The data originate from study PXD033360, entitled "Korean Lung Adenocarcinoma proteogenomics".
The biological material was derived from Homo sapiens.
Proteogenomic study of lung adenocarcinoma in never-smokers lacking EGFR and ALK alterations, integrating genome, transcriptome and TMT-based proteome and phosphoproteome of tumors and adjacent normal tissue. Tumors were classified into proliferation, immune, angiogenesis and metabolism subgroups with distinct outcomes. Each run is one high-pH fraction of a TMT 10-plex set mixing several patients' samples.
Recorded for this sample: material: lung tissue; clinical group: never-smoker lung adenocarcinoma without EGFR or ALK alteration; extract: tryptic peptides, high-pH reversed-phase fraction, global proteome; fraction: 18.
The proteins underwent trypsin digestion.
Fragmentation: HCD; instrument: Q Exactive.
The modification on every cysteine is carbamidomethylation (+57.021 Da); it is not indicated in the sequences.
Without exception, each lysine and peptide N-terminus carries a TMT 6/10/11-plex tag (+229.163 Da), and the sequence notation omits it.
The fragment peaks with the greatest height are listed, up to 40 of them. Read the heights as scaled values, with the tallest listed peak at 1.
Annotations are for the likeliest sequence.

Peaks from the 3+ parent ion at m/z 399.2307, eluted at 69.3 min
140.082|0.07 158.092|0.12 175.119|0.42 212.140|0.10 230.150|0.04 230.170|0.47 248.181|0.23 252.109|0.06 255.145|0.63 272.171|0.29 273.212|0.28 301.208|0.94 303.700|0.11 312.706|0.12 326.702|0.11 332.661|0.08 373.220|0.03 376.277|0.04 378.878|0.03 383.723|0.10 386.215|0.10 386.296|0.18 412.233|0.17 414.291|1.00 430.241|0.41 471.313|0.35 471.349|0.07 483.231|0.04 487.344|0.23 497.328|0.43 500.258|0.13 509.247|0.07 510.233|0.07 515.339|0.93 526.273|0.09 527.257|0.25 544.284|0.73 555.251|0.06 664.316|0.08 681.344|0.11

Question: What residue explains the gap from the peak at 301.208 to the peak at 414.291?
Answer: The observed gap, 113.083, agrees with the residue mass of leucine or isoleucine (L/I), 113.084.

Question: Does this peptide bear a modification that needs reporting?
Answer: No, none to report.

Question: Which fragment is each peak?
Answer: 158.09 y1-NH3 | 175.12 y1 | 230.17 whole tag | 252.11 internal HN | 255.15 y2-NH3 | 272.17 y2 | 273.21 a1 | 301.21 b1 | 326.70 b4++ | 332.66 y6-NH3++ | 373.22 y3 | 383.72 b5++ | 386.30 a2 | 412.23 b6++ | 414.29 b2 | 430.24 y4 | 487.34 a3 | 497.33 b3-H2O | 515.34 b3 | 526.27 y5-H2O | 527.26 y5-NH3 | 544.28 y5 | 664.32 y6-NH3 | 681.34 y6

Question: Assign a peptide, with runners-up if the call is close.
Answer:
1) ALTHNGTPR [confident, 99%]

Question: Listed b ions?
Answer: b1, b2, b3, b4, b5 and b6.

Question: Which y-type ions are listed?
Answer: y1, y2, y3, y4, y5 and y6.

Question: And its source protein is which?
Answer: Ras-related GTP-binding protein C (RRAGC, Q9HB90), residues 388 to 396.